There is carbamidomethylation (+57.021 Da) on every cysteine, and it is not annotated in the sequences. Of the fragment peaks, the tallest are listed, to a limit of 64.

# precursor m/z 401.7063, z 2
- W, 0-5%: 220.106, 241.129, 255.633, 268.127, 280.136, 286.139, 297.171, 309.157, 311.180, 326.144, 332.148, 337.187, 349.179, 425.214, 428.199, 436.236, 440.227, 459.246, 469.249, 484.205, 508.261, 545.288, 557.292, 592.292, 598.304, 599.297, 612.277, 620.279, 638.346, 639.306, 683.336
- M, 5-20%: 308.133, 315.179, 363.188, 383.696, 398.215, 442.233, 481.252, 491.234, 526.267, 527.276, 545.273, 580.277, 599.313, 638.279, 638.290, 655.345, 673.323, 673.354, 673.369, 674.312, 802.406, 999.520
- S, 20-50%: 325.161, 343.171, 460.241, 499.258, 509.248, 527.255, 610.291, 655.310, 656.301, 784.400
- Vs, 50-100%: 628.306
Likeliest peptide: EGRPSEK, probability 0.95
Mods: none; Formula: C32H55N11O13; Monoisotopic mass: 801.3981 Da; Precursor error: -0.0 ppm; Intensity explained: 52%; Backbone bonds with an ion: 5 of 6; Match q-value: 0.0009; Source protein: Polyribonucleotide nucleotidyltransferase (pnp, B8GWZ0); Residues: 81-87; Taxon: Caulobacter vibrioides
What each peak is:
363.188: y3
460.241: y4
673.369: y6
337.187: y6++
343.171: b3
440.227: b4
527.255: b5
656.301: b6
442.233: y4-H2O
599.313: y5-NH3
655.345: y6-H2O
325.161: b3-H2O
326.144: b3-NH3
509.248: b5-H2O
638.290: b6-H2O
315.179: a3
628.306: a6
802.406: precursor
398.215: internal GRPS

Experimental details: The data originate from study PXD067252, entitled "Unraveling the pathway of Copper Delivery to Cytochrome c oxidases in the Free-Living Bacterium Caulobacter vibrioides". Taxon: Caulobacter vibrioides NA1000. Sample details: strain: NA1000; material: whole cells. The enzyme used for digestion was trypsin. Note that the instrument was timsTOF Pro.